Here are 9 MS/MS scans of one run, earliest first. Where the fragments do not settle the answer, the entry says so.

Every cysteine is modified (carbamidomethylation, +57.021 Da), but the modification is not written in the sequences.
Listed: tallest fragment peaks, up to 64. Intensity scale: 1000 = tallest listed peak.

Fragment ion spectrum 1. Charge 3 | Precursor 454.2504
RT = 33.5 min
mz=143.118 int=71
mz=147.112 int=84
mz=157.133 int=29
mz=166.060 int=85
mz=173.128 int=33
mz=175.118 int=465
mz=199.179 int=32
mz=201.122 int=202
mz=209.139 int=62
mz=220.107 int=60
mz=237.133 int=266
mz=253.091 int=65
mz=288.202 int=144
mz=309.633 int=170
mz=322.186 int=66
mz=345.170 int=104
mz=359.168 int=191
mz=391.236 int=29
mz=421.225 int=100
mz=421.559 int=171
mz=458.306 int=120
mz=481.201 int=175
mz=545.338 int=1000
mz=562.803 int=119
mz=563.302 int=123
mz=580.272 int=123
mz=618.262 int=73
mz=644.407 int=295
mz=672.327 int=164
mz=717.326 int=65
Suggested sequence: VHDLDHVSAVLR - very strong, 99%
Backbone bonds with an ion: 8 of 11
Precursor neutral mass: 1359.729 Da
Marked peaks: 175.118 -> y1; 209.139 -> a2; 237.133 -> b2; 253.091 -> int. HD; 288.202 -> y2; 359.168 -> b6++; 391.236 -> y7++; 421.225 -> y11+++; 458.306 -> y4; 481.201 -> int. HDLD; 545.338 -> y5; 562.803 -> y10++; 563.302 -> y10++ isotope; 580.272 -> b5; 644.407 -> y6; 717.326 -> b6

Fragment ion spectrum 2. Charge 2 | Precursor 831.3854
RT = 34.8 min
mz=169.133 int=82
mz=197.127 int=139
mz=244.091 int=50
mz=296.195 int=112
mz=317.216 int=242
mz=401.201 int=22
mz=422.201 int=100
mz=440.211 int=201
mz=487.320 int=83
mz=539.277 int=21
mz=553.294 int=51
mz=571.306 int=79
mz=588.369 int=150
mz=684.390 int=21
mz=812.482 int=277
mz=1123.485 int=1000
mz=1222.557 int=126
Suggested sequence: ENPVVPYDEDEVTR - weak, 60%
Precursor neutral mass: 1660.756 Da
Marked peaks: 169.133 -> int. PV-CO; 197.127 -> int. PV; 244.091 -> b2; 296.195 -> int. PVV; 422.201 -> b4-H2O; 440.211 -> b4; 539.277 -> b5; 1123.485 -> y9; 1222.557 -> y10

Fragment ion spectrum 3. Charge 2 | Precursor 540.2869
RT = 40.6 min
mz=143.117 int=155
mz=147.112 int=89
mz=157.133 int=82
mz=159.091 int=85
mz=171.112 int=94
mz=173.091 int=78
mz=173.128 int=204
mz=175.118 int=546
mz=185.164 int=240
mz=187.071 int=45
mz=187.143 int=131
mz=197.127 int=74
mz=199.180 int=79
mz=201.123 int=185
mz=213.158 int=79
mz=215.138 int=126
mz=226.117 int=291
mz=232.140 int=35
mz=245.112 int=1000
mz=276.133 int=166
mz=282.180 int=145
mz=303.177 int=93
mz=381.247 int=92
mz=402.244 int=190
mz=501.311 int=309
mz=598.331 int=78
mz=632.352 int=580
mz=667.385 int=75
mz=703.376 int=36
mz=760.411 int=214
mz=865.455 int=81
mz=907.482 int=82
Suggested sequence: ATFQMVVAGR - very strong, 99%
Backbone bonds with an ion: 8 of 9
Precursor neutral mass: 1078.559 Da
Marked peaks: 173.091 -> b2; 175.118 -> y1; 232.140 -> y2; 303.177 -> y3; 402.244 -> y4; 501.311 -> y5; 632.352 -> y6; 760.411 -> y7; 907.482 -> y8

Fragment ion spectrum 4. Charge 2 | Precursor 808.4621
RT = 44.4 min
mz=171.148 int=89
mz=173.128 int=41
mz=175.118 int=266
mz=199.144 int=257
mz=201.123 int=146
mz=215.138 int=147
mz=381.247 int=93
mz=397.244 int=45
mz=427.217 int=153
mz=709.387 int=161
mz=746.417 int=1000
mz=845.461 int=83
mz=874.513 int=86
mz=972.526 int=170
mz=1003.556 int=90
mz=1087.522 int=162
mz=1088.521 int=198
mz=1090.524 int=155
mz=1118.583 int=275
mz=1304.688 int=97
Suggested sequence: VVLSVDEKPPYTIR - strong, 90%
Backbone bonds with an ion: 7 of 13
Precursor neutral mass: 1614.910 Da
Marked peaks: 171.148 -> a2; 173.128 -> int. LS-CO; 175.118 -> y1; 199.144 -> b2; 201.123 -> int. LS; 215.138 -> int. TI; 381.247 -> b4-H2O; 709.387 -> y12++; 746.417 -> y6; 874.513 -> y7; 1003.556 -> y8; 1118.583 -> y9; 1304.688 -> y11

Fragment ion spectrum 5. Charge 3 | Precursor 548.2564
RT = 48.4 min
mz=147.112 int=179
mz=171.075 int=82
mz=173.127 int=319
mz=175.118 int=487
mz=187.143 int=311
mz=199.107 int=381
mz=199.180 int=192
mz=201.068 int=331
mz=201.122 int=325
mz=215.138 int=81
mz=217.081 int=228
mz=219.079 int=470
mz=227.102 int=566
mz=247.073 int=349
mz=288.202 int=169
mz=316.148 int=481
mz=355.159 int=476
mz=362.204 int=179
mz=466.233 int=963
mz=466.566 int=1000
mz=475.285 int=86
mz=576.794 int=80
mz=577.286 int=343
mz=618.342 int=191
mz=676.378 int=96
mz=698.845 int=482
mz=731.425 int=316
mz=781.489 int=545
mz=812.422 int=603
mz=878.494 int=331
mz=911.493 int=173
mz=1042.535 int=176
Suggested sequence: MDPEQMVAEHIASGK - very strong, 99%
Backbone bonds with an ion: 7 of 14
Precursor neutral mass: 1641.747 Da
Marked peaks: 147.112 -> y1; 219.079 -> a2; 247.073 -> b2; 355.159 -> int. PEQ; 362.204 -> y4; 466.233 -> y13+++; 466.566 -> y13+++ isotope; 475.285 -> y5; 576.794 -> y11-H2O++; 577.286 -> y11-NH3++; 698.845 -> y13++; 812.422 -> y8; 911.493 -> y9; 1042.535 -> y10

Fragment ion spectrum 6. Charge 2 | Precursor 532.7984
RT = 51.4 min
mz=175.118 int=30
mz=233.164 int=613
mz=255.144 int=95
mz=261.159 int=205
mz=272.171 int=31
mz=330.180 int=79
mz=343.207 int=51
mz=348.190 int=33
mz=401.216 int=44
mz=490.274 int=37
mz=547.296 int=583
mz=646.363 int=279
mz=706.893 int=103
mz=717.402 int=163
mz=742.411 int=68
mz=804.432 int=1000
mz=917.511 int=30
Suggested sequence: FLSAVGFAPR - very strong, 99%
Backbone bonds with an ion: 9 of 9
Precursor neutral mass: 1063.582 Da
Marked peaks: 175.118 -> y1; 233.164 -> a2; 255.144 -> y2-NH3; 261.159 -> b2; 272.171 -> y2; 330.180 -> b3-H2O; 343.207 -> y3; 348.190 -> b3; 401.216 -> b4-H2O; 490.274 -> y4; 547.296 -> y5; 646.363 -> y6; 717.402 -> y7; 804.432 -> y8; 917.511 -> y9

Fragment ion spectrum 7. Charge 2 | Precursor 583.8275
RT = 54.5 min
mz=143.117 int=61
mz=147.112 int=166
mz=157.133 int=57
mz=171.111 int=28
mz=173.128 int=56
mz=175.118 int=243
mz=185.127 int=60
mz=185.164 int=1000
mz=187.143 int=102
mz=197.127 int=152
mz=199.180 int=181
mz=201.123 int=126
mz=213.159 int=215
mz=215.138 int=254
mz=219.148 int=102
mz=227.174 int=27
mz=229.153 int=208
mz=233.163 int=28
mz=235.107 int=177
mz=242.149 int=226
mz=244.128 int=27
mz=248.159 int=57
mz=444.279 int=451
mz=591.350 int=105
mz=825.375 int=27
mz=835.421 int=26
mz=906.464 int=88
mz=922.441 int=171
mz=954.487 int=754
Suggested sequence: VIDTFFPVTK - very strong, 98%
Backbone bonds with an ion: 5 of 9
Precursor neutral mass: 1165.640 Da
Marked peaks: 147.112 -> y1; 173.128 -> int. VT-CO; 185.164 -> a2; 197.127 -> int. PV; 201.123 -> int. VT; 213.159 -> b2; 248.159 -> y2; 444.279 -> y4; 591.350 -> y5; 954.487 -> y8

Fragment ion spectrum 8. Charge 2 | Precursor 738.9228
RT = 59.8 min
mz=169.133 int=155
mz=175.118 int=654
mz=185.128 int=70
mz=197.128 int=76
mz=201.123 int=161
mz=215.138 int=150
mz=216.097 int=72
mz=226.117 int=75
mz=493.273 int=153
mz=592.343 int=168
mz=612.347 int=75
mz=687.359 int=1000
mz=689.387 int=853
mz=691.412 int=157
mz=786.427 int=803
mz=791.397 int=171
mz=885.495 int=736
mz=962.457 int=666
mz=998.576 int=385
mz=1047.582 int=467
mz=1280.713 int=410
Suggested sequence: VPGPQLVVPVMNAR - very strong, 99%
Backbone bonds with an ion: 8 of 13
Precursor neutral mass: 1475.831 Da
Marked peaks: 169.133 -> a2; 175.118 -> y1; 197.128 -> b2; 226.117 -> int. PQ; 493.273 -> int. PGPQL; 592.343 -> b6; 612.347 -> y11++; 687.359 -> y6; 689.387 -> y13++; 691.412 -> b7; 786.427 -> y7; 885.495 -> y8; 998.576 -> y9; 1280.713 -> y12

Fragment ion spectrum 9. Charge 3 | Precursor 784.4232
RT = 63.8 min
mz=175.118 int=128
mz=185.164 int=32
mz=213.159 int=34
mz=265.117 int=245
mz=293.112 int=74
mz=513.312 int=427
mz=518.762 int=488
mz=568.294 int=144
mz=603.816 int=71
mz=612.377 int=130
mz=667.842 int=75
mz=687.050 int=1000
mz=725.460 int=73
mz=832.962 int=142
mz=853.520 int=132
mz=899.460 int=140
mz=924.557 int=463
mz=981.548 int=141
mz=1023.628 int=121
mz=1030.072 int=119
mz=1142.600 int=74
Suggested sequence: EYPPSIYGGAGVHVAQLVPQLR - strong, 90%
Backbone bonds with an ion: 10 of 21
Precursor neutral mass: 2350.248 Da
Marked peaks: 175.118 -> y1; 185.164 -> int. LV-CO; 213.159 -> int. LV; 265.117 -> a2; 293.112 -> b2; 513.312 -> y4; 612.377 -> y5; 687.050 -> y20+++; 725.460 -> y6; 832.962 -> y16++; 853.520 -> y7; 924.557 -> y8; 981.548 -> y19++; 1023.628 -> y9; 1030.072 -> y20++

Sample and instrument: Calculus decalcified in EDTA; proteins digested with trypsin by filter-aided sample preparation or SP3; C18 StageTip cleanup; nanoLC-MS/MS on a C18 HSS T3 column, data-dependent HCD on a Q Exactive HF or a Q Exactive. Sample conditions: organism: Homo sapiens; material: dental calculus (ancient). The protein sample was treated with trypsin for digestion. The data come from Q Exactive HF.